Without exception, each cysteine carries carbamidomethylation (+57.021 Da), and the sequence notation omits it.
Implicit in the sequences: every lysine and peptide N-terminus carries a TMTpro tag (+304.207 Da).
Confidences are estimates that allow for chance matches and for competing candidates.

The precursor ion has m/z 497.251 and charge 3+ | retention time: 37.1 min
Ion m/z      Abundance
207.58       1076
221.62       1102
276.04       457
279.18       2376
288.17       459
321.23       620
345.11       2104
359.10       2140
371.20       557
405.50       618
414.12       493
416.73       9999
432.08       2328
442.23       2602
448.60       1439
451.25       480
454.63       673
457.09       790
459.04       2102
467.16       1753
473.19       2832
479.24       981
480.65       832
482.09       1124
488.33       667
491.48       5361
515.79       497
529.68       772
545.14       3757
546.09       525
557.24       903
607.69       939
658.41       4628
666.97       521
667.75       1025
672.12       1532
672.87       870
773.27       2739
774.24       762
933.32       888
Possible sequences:
  HDCDLLREQ (0.99)
Modified residues: only the fixed ones
Chemical formula: C55[13C]7H101N17[15N]2O21S
Explained intensity: 76%
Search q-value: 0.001
Observed mass: 1488.731 Da
Specificity: one end was not made by the enzyme
What each peak is: b1 2+ at 221.62, y2 at 276.04, b2 2+ at 279.18, b3 2+ at 359.10, b4 2+ at 416.73, y3 at 432.08, b1 at 442.23, b8 3+ at 448.60, y7 2+ at 467.16, b5 2+ at 473.19, precursor-H2O 3+ at 491.48, y8-H2O 2+ at 515.79, b6 2+ at 529.68, y4 at 545.14, y4 isotope at 546.09, b2 at 557.24, b7 2+ at 607.69, y5 at 658.41, b8 2+ at 672.12, y6 at 773.27, y6 isotope at 774.24, y7 at 933.32

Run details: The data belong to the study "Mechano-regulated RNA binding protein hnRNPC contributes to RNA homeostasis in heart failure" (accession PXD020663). The biological material was derived from Homo sapiens. FASP tryptic digestion, TMTpro 16-plex or TMT 10-plex labelling, basic reversed-phase prefractionation into 10 concatenated fractions, nanoLC on C18 Orbitrap Fusion Lumos, data-dependent SPS-MS3 reporter quantitation. Enzyme used for proteolysis: trypsin. The mass spectrometer used was Orbitrap Fusion Lumos, with CID as the fragmentation method. The fragment scans are low resolution (about ±0.5 m/z).